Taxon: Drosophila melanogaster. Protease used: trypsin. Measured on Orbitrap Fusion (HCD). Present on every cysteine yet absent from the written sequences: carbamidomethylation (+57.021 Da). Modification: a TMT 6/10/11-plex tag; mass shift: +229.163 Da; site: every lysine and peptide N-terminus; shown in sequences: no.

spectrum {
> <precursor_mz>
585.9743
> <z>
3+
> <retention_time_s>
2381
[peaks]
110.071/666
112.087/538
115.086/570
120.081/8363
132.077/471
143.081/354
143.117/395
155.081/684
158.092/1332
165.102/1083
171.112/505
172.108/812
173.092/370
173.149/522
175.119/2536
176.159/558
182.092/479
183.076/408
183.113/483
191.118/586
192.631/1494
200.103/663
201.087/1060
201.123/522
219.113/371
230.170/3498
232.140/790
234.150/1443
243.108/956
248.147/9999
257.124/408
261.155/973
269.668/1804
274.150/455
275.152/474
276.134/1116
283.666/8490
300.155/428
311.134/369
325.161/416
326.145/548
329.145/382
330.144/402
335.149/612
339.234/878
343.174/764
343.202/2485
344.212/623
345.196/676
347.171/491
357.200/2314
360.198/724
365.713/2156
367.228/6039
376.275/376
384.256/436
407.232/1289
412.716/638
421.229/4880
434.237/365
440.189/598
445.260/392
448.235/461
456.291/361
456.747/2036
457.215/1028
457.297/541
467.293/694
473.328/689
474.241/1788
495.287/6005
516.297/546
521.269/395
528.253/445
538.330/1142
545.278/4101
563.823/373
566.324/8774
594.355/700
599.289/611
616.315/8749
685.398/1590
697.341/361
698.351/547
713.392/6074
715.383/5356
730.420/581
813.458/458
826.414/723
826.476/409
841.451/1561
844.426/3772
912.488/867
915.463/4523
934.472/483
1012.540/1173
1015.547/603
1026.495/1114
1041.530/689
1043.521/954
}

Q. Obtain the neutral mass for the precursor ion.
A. Taking the proton mass 1.00728 off the m/z and then multiplying by 3 gives 1754.901 Da.

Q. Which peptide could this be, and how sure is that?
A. HQAFQAEVAANQGR
Confidence: 99%

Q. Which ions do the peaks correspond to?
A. b2^2 = 248.147; b3 = 566.324; y6 = 616.315; b3^2 = 283.666; immonium F = 120.081; b4 = 713.392; b1 = 367.228; b2 = 495.287; y7 = 715.383; b5^2 = 421.229; y9 = 915.463; y5 = 545.278; y8 = 844.426; cleaved tag = 230.170; y1 = 175.119; b4^2 = 357.200; b6^2 = 456.747; y4 = 474.241; a4 = 685.398; b5 = 841.451; y1-NH3 = 158.092; a3 = 538.330; int(FQ) = 276.134; y10-NH3 = 1026.495; int(AE) = 201.087; y4-NH3 = 457.215; int(NQ) = 243.108; y10 = 1043.521; a1 = 339.234; b6 = 912.488; int(QA-CO) = 172.108; y2 = 232.140; y3-NH3 = 343.174; y3 = 360.198; y8-H2O = 826.414; a2 = 467.293; b7 = 1041.530; immonium H = 110.071; int(QA) = 200.103; b5-NH3^2 = 412.716; y6-NH3 = 599.289; int(AF-CO) = 191.118; int(AA-CO) = 115.086; y7-NH3 = 698.351; immonium R-NH3 = 112.087; int(VA) = 171.112; int(QAF) = 347.171; b3-NH3^2 = 275.152; b6-NH3^2 = 448.235; a5 = 813.458; y5-NH3 = 528.253; int(AEV) = 300.155; int(AE-H2O) = 183.076; int(AAN) = 257.124; int(VA-CO) = 143.117; b7^2 = 521.269; int(QAE) = 329.145; int(AF) = 219.113; int(AE-CO) = 173.092; int(QAE-H2O) = 311.134; int(AA) = 143.081

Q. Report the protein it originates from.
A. Karst, isoform E (kst, A8JNJ6), residues 2339 to 2352.

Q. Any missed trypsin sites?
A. The peptide contains none.

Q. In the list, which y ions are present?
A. y1, y2, y3, y4, y5, y6, y7, y8, y9 and y10.